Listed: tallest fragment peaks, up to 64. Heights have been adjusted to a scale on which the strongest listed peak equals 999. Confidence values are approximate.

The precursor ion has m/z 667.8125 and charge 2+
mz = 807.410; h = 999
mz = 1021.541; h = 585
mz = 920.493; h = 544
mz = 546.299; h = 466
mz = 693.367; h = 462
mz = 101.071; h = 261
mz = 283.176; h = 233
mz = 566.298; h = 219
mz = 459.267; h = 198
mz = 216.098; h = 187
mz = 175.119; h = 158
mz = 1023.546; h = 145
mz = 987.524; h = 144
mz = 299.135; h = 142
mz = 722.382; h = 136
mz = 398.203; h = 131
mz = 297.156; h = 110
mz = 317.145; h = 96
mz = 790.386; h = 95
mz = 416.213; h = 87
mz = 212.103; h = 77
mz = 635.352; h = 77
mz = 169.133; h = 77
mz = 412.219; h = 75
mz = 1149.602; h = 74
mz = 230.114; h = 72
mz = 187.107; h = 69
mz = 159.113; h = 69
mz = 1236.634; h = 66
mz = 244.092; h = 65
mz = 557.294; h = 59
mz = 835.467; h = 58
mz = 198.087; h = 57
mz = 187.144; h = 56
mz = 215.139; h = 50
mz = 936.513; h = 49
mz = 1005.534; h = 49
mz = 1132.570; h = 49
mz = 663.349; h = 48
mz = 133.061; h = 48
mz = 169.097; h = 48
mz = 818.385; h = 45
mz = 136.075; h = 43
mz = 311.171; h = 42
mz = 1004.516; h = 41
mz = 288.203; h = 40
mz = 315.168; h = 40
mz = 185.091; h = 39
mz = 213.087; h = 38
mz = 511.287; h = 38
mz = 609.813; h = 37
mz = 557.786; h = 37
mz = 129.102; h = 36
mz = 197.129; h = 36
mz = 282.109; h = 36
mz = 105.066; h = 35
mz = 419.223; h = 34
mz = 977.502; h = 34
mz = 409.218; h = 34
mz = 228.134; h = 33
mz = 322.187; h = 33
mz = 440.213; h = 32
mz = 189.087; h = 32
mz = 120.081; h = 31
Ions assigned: immonium Q at 101.071, y1-H2O at 129.102, y2-NH3 at 187.107, a2 at 216.098, b2 at 244.092, y4 at 419.223, y6 at 663.349, y8 at 977.502
Hits:
* DQNWQMLNTGK | speculative, 30%
* none of these | fair, 70%

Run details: The sample was prepared from Segatella baroniae B14. Sample details: strain: B14; material: cells; medium: M2-B. Cleaved with trypsin. Instrument: Q Exactive HF, HCD.